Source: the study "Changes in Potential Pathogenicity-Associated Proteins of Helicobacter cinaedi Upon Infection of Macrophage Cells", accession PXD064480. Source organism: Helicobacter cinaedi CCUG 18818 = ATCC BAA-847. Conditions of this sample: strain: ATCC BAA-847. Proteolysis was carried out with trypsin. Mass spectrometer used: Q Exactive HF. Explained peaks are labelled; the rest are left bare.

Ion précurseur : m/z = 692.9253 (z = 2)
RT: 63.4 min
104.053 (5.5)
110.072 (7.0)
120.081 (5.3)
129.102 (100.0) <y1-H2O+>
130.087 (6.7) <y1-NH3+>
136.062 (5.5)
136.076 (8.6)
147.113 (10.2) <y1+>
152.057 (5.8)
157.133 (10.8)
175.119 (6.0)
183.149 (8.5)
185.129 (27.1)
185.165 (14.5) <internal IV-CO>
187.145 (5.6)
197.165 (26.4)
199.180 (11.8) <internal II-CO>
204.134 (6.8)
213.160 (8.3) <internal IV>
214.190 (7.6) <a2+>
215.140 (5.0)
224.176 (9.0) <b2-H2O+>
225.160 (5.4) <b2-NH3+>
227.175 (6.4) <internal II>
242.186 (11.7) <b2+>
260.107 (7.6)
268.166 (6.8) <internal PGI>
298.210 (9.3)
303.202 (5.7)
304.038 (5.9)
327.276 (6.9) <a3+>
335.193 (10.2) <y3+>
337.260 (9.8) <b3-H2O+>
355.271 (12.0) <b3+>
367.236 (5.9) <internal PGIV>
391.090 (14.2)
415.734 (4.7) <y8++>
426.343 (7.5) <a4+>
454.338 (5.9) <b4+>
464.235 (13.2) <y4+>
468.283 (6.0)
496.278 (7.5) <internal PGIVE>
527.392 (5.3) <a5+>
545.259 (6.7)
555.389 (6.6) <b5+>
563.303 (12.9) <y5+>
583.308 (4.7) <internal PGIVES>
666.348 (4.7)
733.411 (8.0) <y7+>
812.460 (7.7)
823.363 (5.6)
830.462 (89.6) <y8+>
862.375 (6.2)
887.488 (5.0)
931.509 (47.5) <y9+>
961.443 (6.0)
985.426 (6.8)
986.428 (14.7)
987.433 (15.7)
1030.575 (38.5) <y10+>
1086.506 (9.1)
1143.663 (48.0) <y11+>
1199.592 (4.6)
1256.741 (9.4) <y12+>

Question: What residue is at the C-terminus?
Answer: Lysine (K)

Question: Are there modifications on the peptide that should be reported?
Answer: No modifications to list.

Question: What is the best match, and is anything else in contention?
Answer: KIIVTPGIVESTK (very high, 99%)

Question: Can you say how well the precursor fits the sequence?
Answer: The mass error is +1.7 ppm, as the calculated m/z is 692.9241.